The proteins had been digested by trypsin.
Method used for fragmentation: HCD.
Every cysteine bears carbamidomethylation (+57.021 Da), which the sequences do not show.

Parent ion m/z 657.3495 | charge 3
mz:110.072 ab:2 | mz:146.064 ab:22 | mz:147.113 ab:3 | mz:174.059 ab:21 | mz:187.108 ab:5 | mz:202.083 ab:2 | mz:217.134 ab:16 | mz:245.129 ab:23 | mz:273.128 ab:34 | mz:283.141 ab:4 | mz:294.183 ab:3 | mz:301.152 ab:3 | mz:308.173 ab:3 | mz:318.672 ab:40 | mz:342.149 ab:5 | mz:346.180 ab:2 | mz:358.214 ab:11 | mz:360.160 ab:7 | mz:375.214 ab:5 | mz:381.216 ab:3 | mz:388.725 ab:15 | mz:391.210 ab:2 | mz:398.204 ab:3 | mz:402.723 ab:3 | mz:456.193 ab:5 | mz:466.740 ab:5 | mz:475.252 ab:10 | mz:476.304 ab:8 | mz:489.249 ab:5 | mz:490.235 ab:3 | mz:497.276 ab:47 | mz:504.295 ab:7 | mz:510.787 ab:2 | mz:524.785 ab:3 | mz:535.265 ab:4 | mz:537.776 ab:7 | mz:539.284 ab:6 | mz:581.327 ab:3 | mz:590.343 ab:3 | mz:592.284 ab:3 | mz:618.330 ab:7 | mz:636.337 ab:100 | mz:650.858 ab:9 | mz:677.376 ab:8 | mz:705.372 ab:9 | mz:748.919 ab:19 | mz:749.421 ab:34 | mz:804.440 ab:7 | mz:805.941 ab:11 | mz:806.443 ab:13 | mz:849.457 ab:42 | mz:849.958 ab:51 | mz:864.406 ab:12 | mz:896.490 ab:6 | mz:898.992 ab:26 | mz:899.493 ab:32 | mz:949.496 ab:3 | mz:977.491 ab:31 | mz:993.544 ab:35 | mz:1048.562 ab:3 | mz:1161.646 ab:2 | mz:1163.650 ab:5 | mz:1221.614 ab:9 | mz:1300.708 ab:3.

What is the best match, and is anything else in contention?
[Acetyl]-MVSNPVHGLPFLPGTSFK - 99%

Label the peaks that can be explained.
[(110.07, "immonium H"), (146.06, "a1"), (147.11, "y1"), (174.06, "b1"), (187.11, "internal VS"), (202.08, "internal SN"), (245.13, "a2"), (273.13, "b2"), (283.14, "internal VSN-H2O"), (294.18, "y2"), (301.15, "internal VSN"), (308.17, "internal HGL"), (318.67, "y6++"), (342.15, "b3-H2O"), (358.21, "internal LPF"), (360.16, "b3"), (375.21, "y7++"), (381.22, "y3"), (391.21, "internal PVHG"), (398.20, "internal VSNP"), (456.19, "b4-H2O"), (489.25, "b9++"), (497.28, "y9++"), (504.30, "internal PVHGL"), (537.78, "b10++"), (539.28, "y5"), (618.33, "y6-H2O"), (636.34, "y6"), (650.86, "y12++"), (748.92, "y14++"), (749.42, "y7"), (805.94, "y15++"), (806.44, "y15++ 13C"), (849.46, "y16++"), (849.96, "y16++ 13C"), (864.41, "b8"), (896.49, "y8"), (898.99, "y17++"), (899.49, "y17++ 13C"), (949.50, "a9"), (977.49, "b9"), (993.54, "y9"), (1163.65, "y11"), (1221.61, "b11"), (1300.71, "y12")]

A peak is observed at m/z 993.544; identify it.
The peak at m/z 993.544 is the ion y9, which here means the last 9 residues (PFLPGTSFK), charge 1+.